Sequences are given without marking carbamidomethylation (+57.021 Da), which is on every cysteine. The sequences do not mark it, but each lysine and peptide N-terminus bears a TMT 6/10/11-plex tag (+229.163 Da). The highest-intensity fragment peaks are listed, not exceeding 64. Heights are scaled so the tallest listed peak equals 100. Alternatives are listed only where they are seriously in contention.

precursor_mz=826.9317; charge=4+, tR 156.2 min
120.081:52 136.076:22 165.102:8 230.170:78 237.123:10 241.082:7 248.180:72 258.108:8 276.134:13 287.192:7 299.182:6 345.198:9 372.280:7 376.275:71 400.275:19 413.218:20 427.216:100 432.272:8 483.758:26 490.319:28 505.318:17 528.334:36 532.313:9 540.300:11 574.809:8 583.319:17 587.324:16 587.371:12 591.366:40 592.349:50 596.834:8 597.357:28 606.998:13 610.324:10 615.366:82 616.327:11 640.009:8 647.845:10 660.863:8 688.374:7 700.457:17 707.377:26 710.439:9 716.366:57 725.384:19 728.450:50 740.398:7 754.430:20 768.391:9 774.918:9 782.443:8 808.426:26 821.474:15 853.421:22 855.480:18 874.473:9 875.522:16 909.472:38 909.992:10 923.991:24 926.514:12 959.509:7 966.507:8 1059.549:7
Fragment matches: {"427.22": "b5++", "230.17": "intact tag", "376.28": "y1", "716.37": "b4", "592.35": "y3", "909.47": "y6", "483.76": "b6++", "707.38": "y4", "808.43": "y5", "853.42": "b5", "505.32": "y2", "587.32": "b3", "540.30": "b7++", "647.85": "b10++", "610.32": "b9-H2O++", "345.20": "b1", "966.51": "b6", "574.81": "b8-H2O++", "688.37": "a4"}
Match: DLEEHIISAGLADM(+15.99)VAAAETITTDSEK
Conf.: high, 90%
Modified residues: oxidation on M14 | Chemical formula: C135[13C]8H236N32[15N]2O52S | Backbone bonds with an ion: 13 of 26 | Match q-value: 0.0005 | From protein: Cullin-5 (CUL5, Q93034) | Order not fixed by the main ion series: L2-E3, S8-G10, L11-I21

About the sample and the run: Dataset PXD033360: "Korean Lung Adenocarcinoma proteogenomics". Taxonomy: Homo sapiens. Experimental condition: material: lung tissue; clinical group: never-smoker lung adenocarcinoma without EGFR or ALK alteration; extract: tryptic peptides, high-pH reversed-phase fraction, global proteome; fraction: 21. Digestion: trypsin. For these measurements the instrument was Q Exactive and fragmentation was done by HCD.